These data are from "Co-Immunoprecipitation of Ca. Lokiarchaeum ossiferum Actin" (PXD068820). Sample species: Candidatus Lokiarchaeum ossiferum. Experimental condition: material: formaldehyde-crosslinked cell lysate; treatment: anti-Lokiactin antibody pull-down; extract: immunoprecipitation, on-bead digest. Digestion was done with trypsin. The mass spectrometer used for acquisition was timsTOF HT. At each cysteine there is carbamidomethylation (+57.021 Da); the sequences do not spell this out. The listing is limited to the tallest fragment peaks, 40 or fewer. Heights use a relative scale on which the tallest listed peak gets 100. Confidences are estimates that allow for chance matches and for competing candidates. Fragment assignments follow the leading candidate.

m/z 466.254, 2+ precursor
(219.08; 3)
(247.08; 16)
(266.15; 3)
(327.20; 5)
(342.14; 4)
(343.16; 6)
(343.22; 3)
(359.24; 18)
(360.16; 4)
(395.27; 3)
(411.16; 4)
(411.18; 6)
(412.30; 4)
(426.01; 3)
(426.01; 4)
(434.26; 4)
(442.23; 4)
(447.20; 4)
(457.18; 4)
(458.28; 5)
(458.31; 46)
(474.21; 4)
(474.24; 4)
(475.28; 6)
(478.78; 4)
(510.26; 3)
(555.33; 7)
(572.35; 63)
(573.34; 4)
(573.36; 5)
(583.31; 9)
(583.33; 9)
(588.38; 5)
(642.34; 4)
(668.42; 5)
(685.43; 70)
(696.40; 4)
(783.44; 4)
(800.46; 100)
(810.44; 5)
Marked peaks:
359.24 y3
458.31 y4
572.35 y5
685.43 y6
343.22 y6 2+
800.46 y7
247.08 b2
360.16 b3
474.21 b4
555.33 y5-NH3
668.42 y6-NH3
783.44 y7-NH3
342.14 b3-H2O
457.18 b4-NH3
219.08 a2
343.16 DLN internal
442.23 DLNV internal
Match: MDLNVIAR
Est. probability: 0.99
Molecular formula: C39H70N12O12S; Theoretical neutral mass: 930.4957 Da; Share of listed intensity explained: 77%; Backbone bonds with an ion: 5 of 7; Species: Candidatus Lokiarchaeum